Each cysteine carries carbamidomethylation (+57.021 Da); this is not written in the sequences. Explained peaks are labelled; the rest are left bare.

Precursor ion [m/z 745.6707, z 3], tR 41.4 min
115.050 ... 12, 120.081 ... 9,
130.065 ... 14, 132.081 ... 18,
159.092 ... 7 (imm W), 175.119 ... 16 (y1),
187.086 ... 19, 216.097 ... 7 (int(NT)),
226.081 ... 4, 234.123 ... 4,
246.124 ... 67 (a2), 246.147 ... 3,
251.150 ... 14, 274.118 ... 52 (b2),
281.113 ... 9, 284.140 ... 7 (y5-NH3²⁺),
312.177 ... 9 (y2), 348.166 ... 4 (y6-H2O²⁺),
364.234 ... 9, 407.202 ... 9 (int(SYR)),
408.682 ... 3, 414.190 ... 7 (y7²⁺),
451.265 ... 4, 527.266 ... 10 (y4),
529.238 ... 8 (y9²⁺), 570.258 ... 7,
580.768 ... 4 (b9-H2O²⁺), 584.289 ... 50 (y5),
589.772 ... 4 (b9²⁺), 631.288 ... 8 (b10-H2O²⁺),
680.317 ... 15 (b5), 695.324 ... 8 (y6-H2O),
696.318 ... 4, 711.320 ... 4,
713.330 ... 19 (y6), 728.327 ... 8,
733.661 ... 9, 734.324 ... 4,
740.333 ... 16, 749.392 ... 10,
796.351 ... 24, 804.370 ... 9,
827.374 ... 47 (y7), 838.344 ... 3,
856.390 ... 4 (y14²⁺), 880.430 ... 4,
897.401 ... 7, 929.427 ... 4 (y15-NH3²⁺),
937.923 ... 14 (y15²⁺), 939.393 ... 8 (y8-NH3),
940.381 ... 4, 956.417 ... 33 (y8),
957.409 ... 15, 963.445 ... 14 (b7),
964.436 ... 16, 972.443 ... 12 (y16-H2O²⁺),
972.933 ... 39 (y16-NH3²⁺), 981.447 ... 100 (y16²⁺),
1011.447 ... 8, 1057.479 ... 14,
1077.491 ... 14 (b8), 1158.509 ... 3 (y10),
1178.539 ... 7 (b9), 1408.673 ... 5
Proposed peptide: SWSYRPWNTTENEGSQHR
Est. probability: 99%
Modifications: none | Monoisotopic mass: 2233.9889 Da | Error: +0.6 ppm | Bonds covered: 14 of 17 | Residues the ladder does not order: S1-W2, P6-W7, S15-Q16

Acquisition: Species sampled: Homo sapiens. Proteins were cut into peptides with trypsin. The technique used to fragment the peptides was HCD.